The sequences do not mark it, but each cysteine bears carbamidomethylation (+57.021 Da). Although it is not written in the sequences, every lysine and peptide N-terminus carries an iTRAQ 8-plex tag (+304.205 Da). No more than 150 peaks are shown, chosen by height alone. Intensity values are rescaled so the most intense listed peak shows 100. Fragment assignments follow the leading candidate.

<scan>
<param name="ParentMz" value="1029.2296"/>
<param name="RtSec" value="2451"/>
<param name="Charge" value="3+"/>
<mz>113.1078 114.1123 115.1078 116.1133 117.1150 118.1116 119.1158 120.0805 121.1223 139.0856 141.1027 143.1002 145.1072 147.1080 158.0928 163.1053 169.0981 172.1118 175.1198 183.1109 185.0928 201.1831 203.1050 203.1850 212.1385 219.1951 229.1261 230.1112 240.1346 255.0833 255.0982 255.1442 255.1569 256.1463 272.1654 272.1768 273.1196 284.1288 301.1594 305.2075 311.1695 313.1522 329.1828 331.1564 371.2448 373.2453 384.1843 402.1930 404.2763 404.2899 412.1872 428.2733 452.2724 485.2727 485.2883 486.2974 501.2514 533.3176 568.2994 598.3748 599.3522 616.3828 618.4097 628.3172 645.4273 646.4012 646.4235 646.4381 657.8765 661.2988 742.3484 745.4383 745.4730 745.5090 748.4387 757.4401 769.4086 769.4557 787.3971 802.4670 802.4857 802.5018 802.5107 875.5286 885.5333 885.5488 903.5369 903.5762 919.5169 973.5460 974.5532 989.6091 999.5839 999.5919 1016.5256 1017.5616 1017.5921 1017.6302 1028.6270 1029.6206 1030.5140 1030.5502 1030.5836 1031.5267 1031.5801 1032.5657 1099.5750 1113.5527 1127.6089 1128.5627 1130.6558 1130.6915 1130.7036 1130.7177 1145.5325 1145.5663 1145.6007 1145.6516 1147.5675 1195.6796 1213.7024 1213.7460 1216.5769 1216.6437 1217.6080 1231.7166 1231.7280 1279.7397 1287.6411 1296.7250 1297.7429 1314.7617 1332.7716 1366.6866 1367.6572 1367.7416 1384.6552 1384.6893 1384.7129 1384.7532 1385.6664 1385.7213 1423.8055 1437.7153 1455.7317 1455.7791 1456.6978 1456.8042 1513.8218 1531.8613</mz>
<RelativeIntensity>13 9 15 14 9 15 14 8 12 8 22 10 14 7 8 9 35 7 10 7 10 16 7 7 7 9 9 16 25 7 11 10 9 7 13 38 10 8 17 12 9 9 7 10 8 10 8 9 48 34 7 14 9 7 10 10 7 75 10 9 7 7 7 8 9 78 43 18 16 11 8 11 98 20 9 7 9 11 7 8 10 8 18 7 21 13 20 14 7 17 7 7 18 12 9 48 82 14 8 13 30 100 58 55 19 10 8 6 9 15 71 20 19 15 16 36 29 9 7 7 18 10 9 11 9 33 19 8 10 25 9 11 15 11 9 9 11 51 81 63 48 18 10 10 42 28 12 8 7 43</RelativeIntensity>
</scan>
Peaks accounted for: y1 = 175.1198, y2 = 272.1768, y3 = 371.2448, y5 = 485.2883, y6 = 598.3748, y11 = 1031.5267, y12 = 1145.5663, y14 = 1287.6411, y15 = 1384.6893, y16 = 1455.7317, b1 = 404.2763, b2 = 533.3176, b3 = 646.4012, b4 = 745.4730, b5 = 802.4857, b6 = 903.5369, b7 = 1017.5921, b8 = 1130.6558, b9 = 1231.7166, b10 = 1332.7716, b12 = 1531.8613, y1-NH3 = 158.0928, y2-NH3 = 255.1442, y12-NH3 = 1128.5627, y15-NH3 = 1367.6572, b6-H2O = 885.5333, b7-H2O = 999.5839, b9-H2O = 1213.7024, b10-H2O = 1314.7617, b12-H2O = 1513.8218, a3 = 618.4097, internal AP-CO = 141.1027, internal AP = 169.0981, internal TQ = 230.1112, internal APA = 240.1346, internal GTN = 273.1196, internal APAA = 311.1695, internal TNI = 329.1828, tag reporter = 113.1078, tag reporter = 114.1123, tag reporter = 115.1078, tag reporter = 116.1133, tag reporter = 117.1150, tag reporter = 118.1116, tag reporter = 119.1158, tag reporter = 121.1223
Candidates:
1) VEIVGTNITTQAVAPAANGGFGN[Deamidated]LGGVPR 0.85
2) none of these 0.15
PTMs: deamidation on N23
Mass error: +5.2 ppm
Bond coverage: 21 of 28
From protein: RRM domain-containing protein (Ahy_A08g039194, A0A445BVK4)
Neutral mass: 3084.667 Da
Order not shown by the fragments: Q11-A12, G19-N23

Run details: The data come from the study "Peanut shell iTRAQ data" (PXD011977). The sample was obtained from Arachis hypogaea. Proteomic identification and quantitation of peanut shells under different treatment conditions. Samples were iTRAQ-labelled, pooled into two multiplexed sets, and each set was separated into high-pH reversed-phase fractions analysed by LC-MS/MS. The sample was digested using trypsin. Spectra were acquired on TripleTOF 5600.